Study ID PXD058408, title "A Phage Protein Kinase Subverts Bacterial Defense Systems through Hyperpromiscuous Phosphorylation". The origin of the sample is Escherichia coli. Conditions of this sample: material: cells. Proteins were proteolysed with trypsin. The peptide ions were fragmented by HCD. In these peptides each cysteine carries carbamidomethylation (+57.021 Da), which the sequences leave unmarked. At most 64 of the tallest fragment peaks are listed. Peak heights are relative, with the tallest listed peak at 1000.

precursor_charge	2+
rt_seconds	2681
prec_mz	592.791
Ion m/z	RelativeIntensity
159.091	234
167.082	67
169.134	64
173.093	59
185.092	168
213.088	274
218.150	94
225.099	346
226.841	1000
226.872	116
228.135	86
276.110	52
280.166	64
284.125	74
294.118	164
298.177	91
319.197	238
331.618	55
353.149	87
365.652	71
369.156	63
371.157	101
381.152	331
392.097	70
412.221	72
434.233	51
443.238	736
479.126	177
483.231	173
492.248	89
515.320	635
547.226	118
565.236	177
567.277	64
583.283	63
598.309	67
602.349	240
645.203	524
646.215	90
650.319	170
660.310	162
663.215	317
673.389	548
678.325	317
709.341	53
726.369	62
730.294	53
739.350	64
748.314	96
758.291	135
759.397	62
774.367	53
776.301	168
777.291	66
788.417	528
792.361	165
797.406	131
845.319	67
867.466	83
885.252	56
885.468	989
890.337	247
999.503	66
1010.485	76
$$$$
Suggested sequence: DPNVQMVPER (prob. 55%) / EAWAQWQHK picked at isotope +1 (prob. 20%)
Peak annotations (top candidate): 213.09 is b2+; 185.09 is a2+; 759.40 is y6+